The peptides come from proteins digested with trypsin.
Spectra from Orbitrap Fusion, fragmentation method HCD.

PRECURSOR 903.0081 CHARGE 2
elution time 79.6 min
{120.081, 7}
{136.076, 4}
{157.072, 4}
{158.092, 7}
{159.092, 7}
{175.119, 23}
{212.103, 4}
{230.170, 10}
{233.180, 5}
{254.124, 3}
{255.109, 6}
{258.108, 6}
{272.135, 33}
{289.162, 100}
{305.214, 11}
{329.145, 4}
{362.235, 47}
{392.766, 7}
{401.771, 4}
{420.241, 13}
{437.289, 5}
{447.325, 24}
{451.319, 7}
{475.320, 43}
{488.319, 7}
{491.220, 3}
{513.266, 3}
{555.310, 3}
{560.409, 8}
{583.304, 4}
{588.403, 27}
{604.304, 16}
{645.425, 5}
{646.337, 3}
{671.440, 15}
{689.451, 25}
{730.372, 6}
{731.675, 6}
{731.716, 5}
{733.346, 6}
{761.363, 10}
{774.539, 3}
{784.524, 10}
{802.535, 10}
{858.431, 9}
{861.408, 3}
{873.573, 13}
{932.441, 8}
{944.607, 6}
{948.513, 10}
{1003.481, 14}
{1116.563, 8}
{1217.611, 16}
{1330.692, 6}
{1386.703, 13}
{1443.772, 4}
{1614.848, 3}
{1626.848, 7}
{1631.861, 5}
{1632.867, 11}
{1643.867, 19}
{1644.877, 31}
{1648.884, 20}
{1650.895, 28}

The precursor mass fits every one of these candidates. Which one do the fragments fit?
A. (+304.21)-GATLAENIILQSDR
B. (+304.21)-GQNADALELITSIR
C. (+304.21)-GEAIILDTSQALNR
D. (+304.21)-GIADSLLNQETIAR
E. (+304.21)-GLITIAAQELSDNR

Candidate E. b and y ion matches: 3 for A, 3 for B, 4 for C, 5 for D and 19 for E.

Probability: 99%
Explained peaks: 289.162 y2; 362.235 b1; 475.320 b2; 272.135 y2-NH3; 588.403 b3; 689.451 b4; 447.325 a2; 175.119 y1; 604.304 y5; 1217.611 y11; 671.440 b4-H2O; 1003.481 y9; 873.573 b6; 305.214 cleaved tag; 802.535 b5; 784.524 b5-H2O; 1116.563 y10; 560.409 a3; 932.441 y8; 158.092 y1-NH3; 1330.692 y12; 258.108 int QE; 944.607 b7; 733.346 y6; 1443.772 y13; 329.145 int AQE; 774.539 a5; 861.408 y7; 491.220 y4